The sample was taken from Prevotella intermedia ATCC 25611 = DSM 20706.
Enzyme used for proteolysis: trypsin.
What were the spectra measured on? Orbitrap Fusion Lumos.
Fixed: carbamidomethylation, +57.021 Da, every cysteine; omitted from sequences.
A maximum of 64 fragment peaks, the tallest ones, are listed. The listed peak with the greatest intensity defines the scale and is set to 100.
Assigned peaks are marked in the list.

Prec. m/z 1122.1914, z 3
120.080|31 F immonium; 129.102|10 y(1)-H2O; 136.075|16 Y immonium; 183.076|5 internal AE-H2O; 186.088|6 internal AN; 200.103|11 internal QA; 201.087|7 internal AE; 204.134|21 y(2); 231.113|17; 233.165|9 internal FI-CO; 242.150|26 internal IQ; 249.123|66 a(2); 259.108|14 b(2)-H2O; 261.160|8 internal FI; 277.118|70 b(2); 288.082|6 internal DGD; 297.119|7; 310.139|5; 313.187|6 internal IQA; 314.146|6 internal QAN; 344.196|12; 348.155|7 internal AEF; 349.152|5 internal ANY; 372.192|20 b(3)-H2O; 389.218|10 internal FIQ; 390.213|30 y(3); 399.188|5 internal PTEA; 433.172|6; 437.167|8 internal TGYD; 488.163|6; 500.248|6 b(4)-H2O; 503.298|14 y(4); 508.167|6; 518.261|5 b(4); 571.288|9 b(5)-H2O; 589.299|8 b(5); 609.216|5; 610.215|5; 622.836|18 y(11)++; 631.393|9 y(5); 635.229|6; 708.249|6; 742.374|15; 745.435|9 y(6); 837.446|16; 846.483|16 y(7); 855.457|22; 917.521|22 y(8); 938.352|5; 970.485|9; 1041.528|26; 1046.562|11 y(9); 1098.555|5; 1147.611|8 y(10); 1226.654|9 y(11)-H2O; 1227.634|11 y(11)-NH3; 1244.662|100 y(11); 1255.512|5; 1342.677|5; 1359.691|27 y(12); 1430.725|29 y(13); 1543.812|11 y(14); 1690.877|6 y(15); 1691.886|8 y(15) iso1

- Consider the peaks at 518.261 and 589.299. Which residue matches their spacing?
  It works out to 71.038, which fits alanine (A) (residue mass 71.037).

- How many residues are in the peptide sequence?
  Its length is 30 residues.

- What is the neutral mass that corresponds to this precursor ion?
  Computed: 3363.552 Da. Method: (m/z − 1.00728) × 3.

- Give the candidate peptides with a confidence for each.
  1) EFIQANYTGYDGDAEFLADPTEATNKLWGK [99%]